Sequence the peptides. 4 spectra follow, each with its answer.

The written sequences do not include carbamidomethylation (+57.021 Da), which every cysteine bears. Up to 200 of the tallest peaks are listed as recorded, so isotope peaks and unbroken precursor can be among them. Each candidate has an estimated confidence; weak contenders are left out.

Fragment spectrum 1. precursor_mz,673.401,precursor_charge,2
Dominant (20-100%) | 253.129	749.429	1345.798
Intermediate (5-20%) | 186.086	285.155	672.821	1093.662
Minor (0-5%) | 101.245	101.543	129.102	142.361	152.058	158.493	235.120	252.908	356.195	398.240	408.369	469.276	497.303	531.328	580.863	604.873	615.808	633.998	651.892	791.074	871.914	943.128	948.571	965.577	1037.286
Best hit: GQVLAKPGTIKPH - firm, 99%
Share of listed intensity explained: 83%; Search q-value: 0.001; Precursor neutral mass: 1344.787 Da; Order taken from the database: G1-Q2, P7-I10, P12-H13
Interpreted peaks: 186.086 b2, 235.120 y2-H2O, 253.129 y2, 285.155 b3, 398.240 b4, 469.276 b5, 497.303 internal PGTIK, 531.328 y10 2+, 580.863 y11 2+, 749.429 y7, 948.571 y9, 965.577 b10, 1093.662 b11, 1345.798 precursor

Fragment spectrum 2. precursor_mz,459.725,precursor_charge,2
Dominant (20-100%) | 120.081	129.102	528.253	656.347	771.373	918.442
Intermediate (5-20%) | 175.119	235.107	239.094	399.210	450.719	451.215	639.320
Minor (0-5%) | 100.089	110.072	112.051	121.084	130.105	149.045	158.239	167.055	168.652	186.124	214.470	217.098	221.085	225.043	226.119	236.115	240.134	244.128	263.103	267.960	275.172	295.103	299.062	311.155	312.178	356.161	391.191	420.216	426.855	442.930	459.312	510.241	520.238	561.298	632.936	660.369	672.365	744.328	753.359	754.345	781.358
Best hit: FDKESHR - firm, 99%
Share of listed intensity explained: 82%; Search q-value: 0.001; Precursor neutral mass: 917.435 Da; Order taken from the database: none
Interpreted peaks: 110.072 immonium H, 120.081 immonium F, 121.084 immonium F 13C, 175.119 y1, 235.107 a2, 244.128 internal DK, 263.103 b2, 312.178 y2, 399.210 y3, 450.719 precursor-H2O 2+, 451.215 precursor-NH3 2+, 510.241 y4-H2O, 520.238 b4, 528.253 y4, 639.320 y5-NH3, 656.347 y5, 744.328 b6, 753.359 y6-H2O, 754.345 y6-NH3, 771.373 y6, 918.442 precursor

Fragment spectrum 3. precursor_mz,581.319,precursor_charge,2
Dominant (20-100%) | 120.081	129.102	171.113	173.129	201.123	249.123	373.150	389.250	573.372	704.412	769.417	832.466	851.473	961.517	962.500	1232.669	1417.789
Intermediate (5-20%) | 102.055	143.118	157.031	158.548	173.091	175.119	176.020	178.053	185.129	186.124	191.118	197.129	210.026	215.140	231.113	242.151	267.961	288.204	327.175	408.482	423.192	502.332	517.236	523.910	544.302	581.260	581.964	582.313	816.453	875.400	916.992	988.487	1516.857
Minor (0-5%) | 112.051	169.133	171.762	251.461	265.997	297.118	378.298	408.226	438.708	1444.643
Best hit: TVEQMALTIR - firm, 99%
Share of listed intensity explained: 35%; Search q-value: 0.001; Precursor neutral mass: 1160.623 Da; Order taken from the database: T1-V2
Interpreted peaks: 102.055 immonium E, 173.129 a2, 175.119 y1, 201.123 b2, 288.204 y2, 389.250 y3, 408.226 y7-NH3 2+, 502.332 y4, 573.372 y5, 704.412 y6, 832.466 y7, 961.517 y8

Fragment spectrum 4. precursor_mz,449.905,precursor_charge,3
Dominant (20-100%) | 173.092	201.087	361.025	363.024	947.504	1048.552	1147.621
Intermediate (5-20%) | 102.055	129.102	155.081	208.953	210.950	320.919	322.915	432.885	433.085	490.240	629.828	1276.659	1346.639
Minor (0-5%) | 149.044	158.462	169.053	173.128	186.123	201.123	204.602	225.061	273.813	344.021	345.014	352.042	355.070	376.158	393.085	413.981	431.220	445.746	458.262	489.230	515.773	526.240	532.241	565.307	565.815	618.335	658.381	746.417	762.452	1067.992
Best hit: AEVTGSGKKPW[+31.9898]R - good, 85%
Share of listed intensity explained: 66%; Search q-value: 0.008; Precursor neutral mass: 1346.693 Da; Order taken from the database: S6-K8, P10-R12
Interpreted peaks: 102.055 immonium E, 173.092 a2, 173.128 internal VT-CO, 186.123 internal GK, 201.087 b2, 201.123 internal VT, 376.158 y2-NH3, 445.746 y7 2+, 490.240 y3, 515.773 y9-H2O 2+, 565.307 y10-H2O 2+, 618.335 y4, 629.828 y11-H2O 2+, 947.504 y8, 1048.552 y9, 1147.621 y10, 1276.659 y11

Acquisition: The sample derives from Escherichia coli. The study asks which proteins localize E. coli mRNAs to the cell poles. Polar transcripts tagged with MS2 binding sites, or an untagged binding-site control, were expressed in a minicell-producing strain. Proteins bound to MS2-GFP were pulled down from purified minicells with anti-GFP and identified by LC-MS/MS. Digested with trypsin. What were the spectra measured on? Q Exactive Plus. Where isotope peaks gave a fragment's charge, it was converted to its singly charged m/z.